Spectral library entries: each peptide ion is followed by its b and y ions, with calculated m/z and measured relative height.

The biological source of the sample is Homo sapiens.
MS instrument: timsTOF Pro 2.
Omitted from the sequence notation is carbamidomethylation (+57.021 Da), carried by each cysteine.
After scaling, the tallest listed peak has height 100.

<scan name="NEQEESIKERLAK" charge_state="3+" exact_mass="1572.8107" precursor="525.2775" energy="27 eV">
<masses>472.798 537.319 601.841 616.378 665.870 730.391 744.473 857.557 944.589 1087.490 1243.591</masses>
<heights>59 72 42 39 100 24 41 12 50 52 20</heights>
<ann>"y8²⁺" "y9²⁺" "y10²⁺" "y5" "y11²⁺" "y12²⁺" "y6" "y7" "y8" "b9" "b10"</ann>
</scan>

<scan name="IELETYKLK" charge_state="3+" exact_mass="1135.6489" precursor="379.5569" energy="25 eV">
<masses>243.134 260.197 388.292 447.768 551.355 652.403 781.445 877.467 894.529</masses>
<heights>85 100 61 73 71 37 19 73 42</heights>
<ann>"b2" "y2" "y3" "y7²⁺" "y4" "y5" "y6" "b7" "y7"</ann>
</scan>

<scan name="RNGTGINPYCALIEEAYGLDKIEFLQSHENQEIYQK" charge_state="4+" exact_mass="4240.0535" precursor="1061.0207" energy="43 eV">
<masses>567.261 713.369 973.485 1051.505 1241.616</masses>
<heights>100 59 33 69 88</heights>
<ann>"b10²⁺" "b7" "b9" "y8" "y20²⁺"</ann>
</scan>

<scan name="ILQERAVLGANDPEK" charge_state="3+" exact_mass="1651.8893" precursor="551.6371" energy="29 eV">
<masses>276.155 320.692 356.211 373.208 488.235 585.317 602.278 640.378 649.839 673.315 711.415 713.868 730.337 770.410 810.483 843.421 1013.526</masses>
<heights>48 100 68 23 29 39 36 48 85 39 29 85 89 65 48 13 36</heights>
<ann>"y2" "b5²⁺" "b6²⁺" "y3" "y4" "y11²⁺" "y5" "b5" "y12²⁺" "y6" "b6" "y13²⁺" "y7" "y14²⁺" "b7" "y8" "y10"</ann>
</scan>

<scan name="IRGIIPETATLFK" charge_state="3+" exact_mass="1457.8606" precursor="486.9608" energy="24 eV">
<masses>294.181 325.721 327.214 440.298 453.750 508.313 553.382 579.350 680.398 779.477 809.440 880.525 906.493 1165.694</masses>
<heights>28 17 5 41 47 16 100 15 18 17 28 21 13 16</heights>
<ann>"y2" "b6²⁺" "b3" "b4" "y8²⁺" "y4" "b5" "y5" "y6" "b7" "y7" "b8" "y8" "b11"</ann>
</scan>

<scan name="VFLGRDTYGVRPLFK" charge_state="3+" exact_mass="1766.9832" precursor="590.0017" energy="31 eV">
<masses>247.144 294.181 360.228 395.216 504.318 540.814 573.351 598.327 632.844 660.419 676.378 681.370 688.378 704.888 737.912 759.488 761.430 789.425 811.446 816.509 834.965 952.489 979.572 1080.620 1108.579 1195.647</masses>
<heights>19 14 11 25 34 12 12 23 20 9 13 8 23 45 28 8 100 20 24 16 77 19 15 6 16 9</heights>
<ann>"b2" "y2" "b3" "b7²⁺" "y4" "y9²⁺" "b5" "y10²⁺" "b11²⁺" "y5" "y11²⁺" "b12²⁺" "b6" "y12²⁺" "b13²⁺" "y6" "y13²⁺" "b7" "b14²⁺" "y7" "y14²⁺" "b8" "y8" "y9" "b10" "y10"</ann>
</scan>